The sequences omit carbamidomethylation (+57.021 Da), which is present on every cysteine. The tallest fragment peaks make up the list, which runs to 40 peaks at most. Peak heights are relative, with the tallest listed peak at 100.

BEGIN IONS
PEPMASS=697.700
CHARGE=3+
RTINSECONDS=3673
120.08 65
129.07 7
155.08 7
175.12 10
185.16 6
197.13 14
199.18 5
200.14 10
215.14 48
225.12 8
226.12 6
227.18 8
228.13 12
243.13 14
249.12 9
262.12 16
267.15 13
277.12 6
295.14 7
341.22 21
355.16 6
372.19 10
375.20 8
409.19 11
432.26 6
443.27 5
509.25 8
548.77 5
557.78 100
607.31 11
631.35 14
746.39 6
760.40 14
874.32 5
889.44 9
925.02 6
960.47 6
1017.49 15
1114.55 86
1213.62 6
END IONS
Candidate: EIFFNILVPGAEEAQKER as its M+1 isotope
Conf.: fairly confident, 90%
Other candidates: none found
Source protein: Protein OS-9 (OS9, Q13438) | Protein positions: 620-637 | Taxon: Homo sapiens | Precursor neutral mass: 2090.078 Da (M+1 peak)
Fragment assignments: imm. F = 120.08, int GA = 129.07, int PG = 155.08, y1 = 175.12, int VP = 197.13, int IL-CO = 199.18, int NI-CO = 200.14, a2 = 215.14, b2-H2O = 225.12, int PGA = 226.12, int IL = 227.18, int NI = 228.13, b2 = 243.13, int FN = 262.12, int FF-CO = 267.15, int FF = 295.14, int NIL = 341.22, int PGAE = 355.16, b3-H2O = 372.19, int FNI = 375.20, int FFN = 409.19, y3 = 432.26, y9++ = 509.25, y10-H2O++ = 548.77, y10++ = 557.78, y11++ = 607.31, y5 = 631.35, b6-H2O = 746.39, y6 = 760.40, y7 = 889.44, y8 = 960.47, y9 = 1017.49, y10 = 1114.55, y11 = 1213.62

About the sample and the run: This one is from Homo sapiens. Protease: trypsin. Frag. method: HCD.